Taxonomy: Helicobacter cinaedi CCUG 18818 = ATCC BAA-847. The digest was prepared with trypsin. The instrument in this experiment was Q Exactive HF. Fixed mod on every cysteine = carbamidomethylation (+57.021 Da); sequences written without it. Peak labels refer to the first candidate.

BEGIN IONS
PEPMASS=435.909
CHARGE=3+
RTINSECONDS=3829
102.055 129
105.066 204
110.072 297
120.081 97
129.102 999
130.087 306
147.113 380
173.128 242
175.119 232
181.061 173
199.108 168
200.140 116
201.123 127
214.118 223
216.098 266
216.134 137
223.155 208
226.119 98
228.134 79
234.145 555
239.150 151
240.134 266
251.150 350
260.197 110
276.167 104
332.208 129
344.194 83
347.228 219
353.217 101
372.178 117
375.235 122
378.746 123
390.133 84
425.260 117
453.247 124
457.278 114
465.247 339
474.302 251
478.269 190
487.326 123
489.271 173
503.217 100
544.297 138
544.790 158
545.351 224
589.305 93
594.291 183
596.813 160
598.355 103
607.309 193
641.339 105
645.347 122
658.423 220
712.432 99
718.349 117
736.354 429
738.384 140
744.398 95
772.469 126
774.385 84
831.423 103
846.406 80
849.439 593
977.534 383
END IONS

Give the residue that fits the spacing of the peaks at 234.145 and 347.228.
Observed 113.083, residue mass 113.084, matched to leucine or isoleucine (L/I).

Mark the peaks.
{"102.06": "immonium E", "129.10": "y1-H2O+", "130.09": "y1-NH3+", "147.11": "y1+", "173.13": "a2+", "201.12": "b2+", "216.13": "y2-H2O+", "234.15": "y2+", "344.19": "internal SQK", "347.23": "y3+", "372.18": "internal IEE", "390.13": "internal EEM", "457.28": "b4+", "478.27": "y4+", "489.27": "y8++", "503.22": "internal IEEM", "544.30": "y9-H2O++", "544.79": "y9-NH3++", "589.31": "y5-H2O+", "596.81": "y10++", "607.31": "y5+", "718.35": "y6-H2O+", "736.35": "y6+", "831.42": "y7-H2O+", "849.44": "y7+", "977.53": "y8+"}

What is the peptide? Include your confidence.
LSQKIEEMLSK, probability 99%

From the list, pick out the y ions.
y1, y2, y3, y4, y5, y6, y7, y8 and y10.

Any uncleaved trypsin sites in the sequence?
Yes: after K4 (1 in all).

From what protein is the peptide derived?
DUF904 domain-containing protein (HCBAA847_0526, A0AAI8MLH7), residues 8 to 18.

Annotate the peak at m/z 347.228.
What appears at m/z 347.228 is y3+, namely the last 3 residues (LSK), charge 1+.